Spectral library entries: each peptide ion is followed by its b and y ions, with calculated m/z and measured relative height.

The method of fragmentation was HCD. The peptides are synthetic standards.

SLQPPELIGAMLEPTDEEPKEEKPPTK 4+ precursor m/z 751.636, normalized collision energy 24
[
201.123|174 "b(2)"
329.182|174 "b(3)"
426.235|12 "b(4)"
442.266|46 "y(4)"
527.301|23 "y(9) 2+"
542.274|139 "y(14) 3+"
570.361|12 "y(5)"
652.330|23 "b(6)"
656.343|23 "y(11) 2+"
666.663|35 "y(17) 3+"
709.349|23 "y(19) 3+"
713.857|12 "y(12) 2+"
747.044|12 "y(20) 3+"
764.380|23 "y(13) 2+"
765.414|105 "b(7)"
812.907|999 "y(14) 2+"
860.103|23 "y(23) 3+"
877.428|418 "y(15) 2+"
878.498|35 "b(8)"
887.111|46 "b(24) 3+"
892.454|767 "y(24) 3+"
933.970|349 "y(16) 2+"
935.141|23 "y(25) 3+"
999.490|139 "y(17) 2+"
1006.557|128 "b(10)"
1035.009|35 "y(18) 2+"
1053.594|23 "y(9)"
1063.520|128 "y(19) 2+"
1137.597|81 "b(11)"
]

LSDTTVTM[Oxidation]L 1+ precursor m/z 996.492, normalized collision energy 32
[
201.123|180 "b(2)"
279.137|549 "y(2)"
316.150|140 "b(3)"
380.185|999 "y(3)"
417.198|290 "b(4)"
479.253|110 "y(4)"
518.246|270 "b(5)"
580.301|60 "y(5)"
617.314|170 "b(6)"
718.362|100 "b(7)"
865.397|60 "b(8)"
]

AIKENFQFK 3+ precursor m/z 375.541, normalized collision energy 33
[
147.113|849 "y(1)"
185.128|130 "b(2)"
285.158|30 "y(4) 2+"
294.181|999 "y(2)"
313.223|40 "b(3)"
342.179|20 "y(5) 2+"
422.240|280 "y(3)"
442.266|200 "b(4)"
470.748|430 "y(7) 2+"
527.290|20 "y(8) 2+"
556.309|160 "b(5)"
569.308|310 "y(4)"
683.351|310 "y(5)"
703.377|20 "b(6)"
812.394|679 "y(6)"
940.489|120 "y(7)"
]

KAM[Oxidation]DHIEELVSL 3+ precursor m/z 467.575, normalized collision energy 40
[
110.071|140 "immonium H"
132.102|999 "y(1)"
200.139|20 "b(2)"
219.134|859 "y(2)"
300.134|260 "b(5) 2+"
347.175|20 "b(3)"
356.676|190 "b(6) 2+"
421.197|769 "b(7) 2+"
462.202|50 "b(4)"
485.719|819 "b(8) 2+"
542.261|70 "b(9) 2+"
599.261|679 "b(5)"
712.345|120 "b(6)"
841.387|100 "b(7)"
970.430|170 "b(8)"
1083.514|40 "b(9)"
]

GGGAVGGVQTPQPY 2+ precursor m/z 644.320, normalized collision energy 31
[
172.072|30 "b(3)"
182.081|50 "y(1)"
243.109|110 "b(4)"
279.134|999 "y(2)"
342.177|70 "b(5)"
399.199|10 "b(6)"
456.220|30 "b(7)"
504.245|100 "y(4)"
555.289|50 "b(8)"
605.293|40 "y(5)"
683.347|40 "b(9)"
784.395|80 "b(10)"
881.448|10 "b(11)"
1009.506|80 "b(12)"
]